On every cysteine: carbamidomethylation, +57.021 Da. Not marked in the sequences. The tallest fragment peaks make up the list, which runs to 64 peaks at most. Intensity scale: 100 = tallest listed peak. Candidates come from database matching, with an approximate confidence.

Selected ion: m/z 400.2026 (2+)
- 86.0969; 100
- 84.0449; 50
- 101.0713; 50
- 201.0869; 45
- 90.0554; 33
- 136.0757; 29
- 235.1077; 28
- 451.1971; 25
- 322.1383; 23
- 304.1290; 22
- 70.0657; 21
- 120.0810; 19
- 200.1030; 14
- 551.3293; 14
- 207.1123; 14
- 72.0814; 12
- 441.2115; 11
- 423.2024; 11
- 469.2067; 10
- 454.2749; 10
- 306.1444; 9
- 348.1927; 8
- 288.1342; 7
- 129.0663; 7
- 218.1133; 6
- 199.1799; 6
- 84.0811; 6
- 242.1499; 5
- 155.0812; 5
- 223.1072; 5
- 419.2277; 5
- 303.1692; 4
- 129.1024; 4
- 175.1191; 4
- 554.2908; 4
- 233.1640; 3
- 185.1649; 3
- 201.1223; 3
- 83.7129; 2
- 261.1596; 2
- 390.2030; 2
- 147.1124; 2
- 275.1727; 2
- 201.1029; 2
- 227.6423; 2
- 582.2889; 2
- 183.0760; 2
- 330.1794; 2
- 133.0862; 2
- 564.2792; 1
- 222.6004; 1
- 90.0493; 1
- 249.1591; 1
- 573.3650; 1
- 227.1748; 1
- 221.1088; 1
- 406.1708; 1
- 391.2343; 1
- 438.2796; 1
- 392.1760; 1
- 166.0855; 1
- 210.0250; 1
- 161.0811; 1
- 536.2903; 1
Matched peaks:
- 90.0554: y1 +A
- 218.1133: y2 +Q
- 235.1077: b2 +YA
- 322.1383: b3 +S
- 469.2067: b4 +F
- 582.2889: b5 +L
- 200.1030: y2-H2O
- 201.0869: y2-NH3
- 304.1290: b3-H2O
- 451.1971: b4-H2O
- 564.2792: b5-H2O
- 207.1123: a2
- 441.2115: a4
- 233.1640: internal FL-CO
- 242.1499: internal LQ
- 261.1596: internal FL
- 288.1342: internal ASF-H2O
- 306.1444: internal ASF
- 330.1794: internal SFL-H2O
- 348.1927: internal SFL
- 419.2277: internal ASFL
- 84.0449: imm. Q-NH3
- 86.0969: imm. L/I
- 101.0713: imm. Q
- 120.0810: imm. F
- 136.0757: imm. Y
Candidate peptides:
#1 YASFLQA [good, 90%]
Chemical formula: C38H54N8O11
Error: -0.7 ppm
Cleavages seen: 5 of 6
Precursor neutral mass: 798.391 Da
Residues the ladder does not order: Y1-A2

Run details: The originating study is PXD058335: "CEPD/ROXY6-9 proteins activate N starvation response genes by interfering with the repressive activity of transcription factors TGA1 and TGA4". Sample species: Arabidopsis thaliana. Recorded for this sample: strain: Col-0; material: root; treatment: biotin 150 µM, 1 h; extract: streptavidin pull-down of biotinylated proteins. Digestion was done with trypsin. Instrument used: Q Exactive HF. Fragment m/z values are singly charged equivalents where a charge could be assigned, and as recorded otherwise.